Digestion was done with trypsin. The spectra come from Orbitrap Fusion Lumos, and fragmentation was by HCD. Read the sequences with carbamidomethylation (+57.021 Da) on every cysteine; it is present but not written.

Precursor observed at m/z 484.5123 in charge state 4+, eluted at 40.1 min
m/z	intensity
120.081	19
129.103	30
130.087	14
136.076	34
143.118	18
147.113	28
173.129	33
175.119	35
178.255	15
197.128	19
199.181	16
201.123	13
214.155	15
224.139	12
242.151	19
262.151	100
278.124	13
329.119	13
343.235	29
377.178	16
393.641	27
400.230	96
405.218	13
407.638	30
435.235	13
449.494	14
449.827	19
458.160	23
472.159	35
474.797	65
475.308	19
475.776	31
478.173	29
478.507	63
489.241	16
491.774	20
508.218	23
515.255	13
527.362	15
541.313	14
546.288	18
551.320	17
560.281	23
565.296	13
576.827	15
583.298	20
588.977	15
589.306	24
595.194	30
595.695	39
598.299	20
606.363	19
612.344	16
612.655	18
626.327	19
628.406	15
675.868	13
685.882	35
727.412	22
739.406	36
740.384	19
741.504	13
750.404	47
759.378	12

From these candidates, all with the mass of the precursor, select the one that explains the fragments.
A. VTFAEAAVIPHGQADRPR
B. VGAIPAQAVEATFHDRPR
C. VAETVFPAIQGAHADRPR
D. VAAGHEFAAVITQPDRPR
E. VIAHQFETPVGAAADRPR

D, i.e. VAAGHEFAAVITQPDRPR.

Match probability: 99%
Peak identities:
  175.119 y1
  435.235 y7^2
  491.774 y8^2
  541.313 y9^2
  576.827 y10^2
  612.344 y11^2
  685.882 y12^2
  750.404 y13^2
  546.288 y14^3
  565.296 y15^3
  588.977 y16^3
  612.655 y17^3
  242.151 b3
  224.139 b3-H2O
  143.118 a2
  214.155 a3
  120.081 immonium F
  589.306 y16^3 isotope